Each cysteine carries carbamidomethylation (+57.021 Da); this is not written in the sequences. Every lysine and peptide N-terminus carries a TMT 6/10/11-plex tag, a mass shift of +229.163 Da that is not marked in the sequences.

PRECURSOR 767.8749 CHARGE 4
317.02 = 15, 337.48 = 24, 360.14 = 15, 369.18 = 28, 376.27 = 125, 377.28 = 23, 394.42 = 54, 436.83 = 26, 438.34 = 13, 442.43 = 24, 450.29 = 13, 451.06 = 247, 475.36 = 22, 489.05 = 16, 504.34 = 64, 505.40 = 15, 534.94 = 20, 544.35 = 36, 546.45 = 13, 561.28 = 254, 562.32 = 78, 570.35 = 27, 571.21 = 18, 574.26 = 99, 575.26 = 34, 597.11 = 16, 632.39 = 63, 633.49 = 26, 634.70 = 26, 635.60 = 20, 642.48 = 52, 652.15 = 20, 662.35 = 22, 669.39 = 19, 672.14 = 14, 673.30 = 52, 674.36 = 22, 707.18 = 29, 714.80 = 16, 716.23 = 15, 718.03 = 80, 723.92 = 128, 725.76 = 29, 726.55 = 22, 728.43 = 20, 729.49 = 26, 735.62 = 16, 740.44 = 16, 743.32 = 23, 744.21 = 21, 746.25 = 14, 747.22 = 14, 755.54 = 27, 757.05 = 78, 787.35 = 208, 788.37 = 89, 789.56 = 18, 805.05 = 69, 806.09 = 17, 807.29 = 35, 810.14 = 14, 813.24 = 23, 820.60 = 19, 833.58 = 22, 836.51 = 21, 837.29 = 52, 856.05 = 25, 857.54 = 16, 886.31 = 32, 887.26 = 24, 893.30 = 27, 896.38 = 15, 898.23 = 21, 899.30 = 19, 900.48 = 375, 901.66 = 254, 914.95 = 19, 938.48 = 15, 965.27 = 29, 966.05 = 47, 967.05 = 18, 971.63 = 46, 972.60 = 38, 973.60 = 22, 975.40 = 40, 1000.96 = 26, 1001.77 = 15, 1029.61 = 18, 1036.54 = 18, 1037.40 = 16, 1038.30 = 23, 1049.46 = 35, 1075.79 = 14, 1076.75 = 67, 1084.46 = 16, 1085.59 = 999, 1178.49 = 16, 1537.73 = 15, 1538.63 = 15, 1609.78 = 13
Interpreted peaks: 376.27 y(1); 377.28 y(1) iso1; 451.06 b(7) 2+; 475.36 b(3); 504.34 y(2); 505.40 y(2) iso1; 544.35 y(3)-NH3; 561.28 y(3); 562.32 y(3) iso1; 574.26 b(4); 575.26 b(4) iso1; 632.39 y(4); 633.49 y(4) iso1; 673.30 b(5); 674.36 b(5) iso1; 743.32 y(5)-H2O; 787.35 b(6); 788.37 b(6) iso1; 893.30 b(15) 2+; 900.48 b(7); 901.66 b(7) iso1; 965.27 y(14) 2+; 1000.96 y(15) 2+
Best match: STGVVNIPAAECLDEYEDDEAGQK
Confidence: almost certain, 99%
Alternative assignments: nothing close
PTMs: only the fixed ones | Elemental formula: C124[13C]8H208N30[15N]2O49S | Error: +0.2 ppm | Protein match: PRKC apoptosis WT1 regulator protein (PAWR, Q96IZ0) | Protein's organism: Homo sapiens | Precursor neutral mass: 3067.470 Da | Stretches of unproven order: S1-G3, P8-A9, E11-E15, Y16-E20

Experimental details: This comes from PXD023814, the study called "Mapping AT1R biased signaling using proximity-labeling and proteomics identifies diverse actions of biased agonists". Species sampled: Homo sapiens. The sample: material: cells (streptavidin-enriched proximity-labeled proteins); genotype: doxycycline-inducible AT1R-APEX overexpression; extract: biotin-streptavidin enrichment; method: TMT multiplexed labeling, Orbitrap. For digestion, trypsin was used. Tandem mass spectra were obtained by CID. Fragments were measured at unit resolution, so match them within 0.5 m/z.